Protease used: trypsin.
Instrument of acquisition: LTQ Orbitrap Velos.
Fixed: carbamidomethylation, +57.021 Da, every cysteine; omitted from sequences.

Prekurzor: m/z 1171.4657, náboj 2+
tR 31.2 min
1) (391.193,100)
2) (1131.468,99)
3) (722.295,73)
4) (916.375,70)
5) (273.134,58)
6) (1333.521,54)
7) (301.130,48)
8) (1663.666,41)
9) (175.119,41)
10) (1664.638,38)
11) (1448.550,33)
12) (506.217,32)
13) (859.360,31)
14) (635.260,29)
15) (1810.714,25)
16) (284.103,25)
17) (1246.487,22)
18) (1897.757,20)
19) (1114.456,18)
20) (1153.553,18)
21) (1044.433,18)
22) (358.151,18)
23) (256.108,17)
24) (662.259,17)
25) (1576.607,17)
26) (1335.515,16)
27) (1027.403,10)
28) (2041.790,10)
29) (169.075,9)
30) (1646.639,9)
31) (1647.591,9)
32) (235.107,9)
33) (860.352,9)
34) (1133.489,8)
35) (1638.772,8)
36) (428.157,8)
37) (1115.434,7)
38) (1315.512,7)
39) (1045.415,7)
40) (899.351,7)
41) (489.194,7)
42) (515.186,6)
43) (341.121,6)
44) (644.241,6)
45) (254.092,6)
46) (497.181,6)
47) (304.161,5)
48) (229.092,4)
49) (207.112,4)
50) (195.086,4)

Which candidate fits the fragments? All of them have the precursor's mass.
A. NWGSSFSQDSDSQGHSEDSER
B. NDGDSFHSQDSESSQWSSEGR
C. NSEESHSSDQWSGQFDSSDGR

NWGSSFSQDSDSQGHSEDSER (A). Matched b and y ions per candidate: 21 for A, 2 for B and 3 for C.

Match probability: 0.99
Ion assignments:
y1	175.119
int(GH)	195.086
int(SF-28)	207.112
int(SF)	235.107
a2	273.134
b2-17	284.103
b2	301.130
y2	304.161
b3-17	341.121
b3	358.151
y3	391.193
b4-17	428.157
y4-17	489.194
y4	506.217
b5-17	515.186
y5	635.260
b6-17	662.259
y6	722.295
y7	859.360
y8-17	899.351
y8	916.375
y9-17	1027.403
y9	1044.433
y20^2	1114.456
y10	1131.468
y11	1246.487
y12-18	1315.512
y12	1333.521
y13	1448.550
y14	1576.607
y15-17	1646.639
y15	1663.666
y16	1810.714
y17	1897.757
y19	2041.790